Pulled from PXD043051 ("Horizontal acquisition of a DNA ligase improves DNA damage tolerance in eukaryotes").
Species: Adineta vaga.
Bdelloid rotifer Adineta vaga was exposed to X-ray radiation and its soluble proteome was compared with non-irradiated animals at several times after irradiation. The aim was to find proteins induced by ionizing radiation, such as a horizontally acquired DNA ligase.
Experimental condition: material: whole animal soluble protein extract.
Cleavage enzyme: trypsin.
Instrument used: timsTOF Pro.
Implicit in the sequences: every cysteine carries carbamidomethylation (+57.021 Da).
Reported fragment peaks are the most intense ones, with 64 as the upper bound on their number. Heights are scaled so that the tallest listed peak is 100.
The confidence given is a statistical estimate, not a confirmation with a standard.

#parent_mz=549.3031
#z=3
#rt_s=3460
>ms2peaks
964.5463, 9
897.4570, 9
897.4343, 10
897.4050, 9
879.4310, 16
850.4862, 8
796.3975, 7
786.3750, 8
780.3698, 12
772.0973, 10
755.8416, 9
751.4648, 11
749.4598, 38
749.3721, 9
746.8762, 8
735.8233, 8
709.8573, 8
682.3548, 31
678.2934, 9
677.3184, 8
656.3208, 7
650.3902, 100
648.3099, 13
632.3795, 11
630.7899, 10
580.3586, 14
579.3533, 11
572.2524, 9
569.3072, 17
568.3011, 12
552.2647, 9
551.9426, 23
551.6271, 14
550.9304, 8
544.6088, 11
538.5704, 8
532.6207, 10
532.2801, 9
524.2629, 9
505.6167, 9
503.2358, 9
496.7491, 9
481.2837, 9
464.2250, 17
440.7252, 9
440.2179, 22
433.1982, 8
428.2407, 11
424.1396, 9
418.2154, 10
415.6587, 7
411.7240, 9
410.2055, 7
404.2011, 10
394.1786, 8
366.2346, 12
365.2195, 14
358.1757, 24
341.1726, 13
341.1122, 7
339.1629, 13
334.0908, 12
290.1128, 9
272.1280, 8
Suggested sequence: NKDPINNTVATLFAK (very strong, 99%)
Modified residues: none
Chemical formula: C73H120N20O23
Calculated monoisotopic mass: 1644.8835 Da
Precursor error: +2.4 ppm
Matched intensity: 35%
Bonds covered: 7 of 14
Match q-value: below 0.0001
Neutral mass: 1644.887 Da
Order not fixed by the main ion series: N1-D3, P4-N6, T11-L12, F13-K15
Peaks accounted for: 358.1757 (b3), 365.2195 (y3), 440.2179 (b8-H2O 2+), 579.3533 (y5), 632.3795 (y6-H2O), 650.3902 (y6), 682.3548 (b6), 749.4598 (y7), 796.3975 (b7), 879.4310 (b8-H2O), 964.5463 (y9)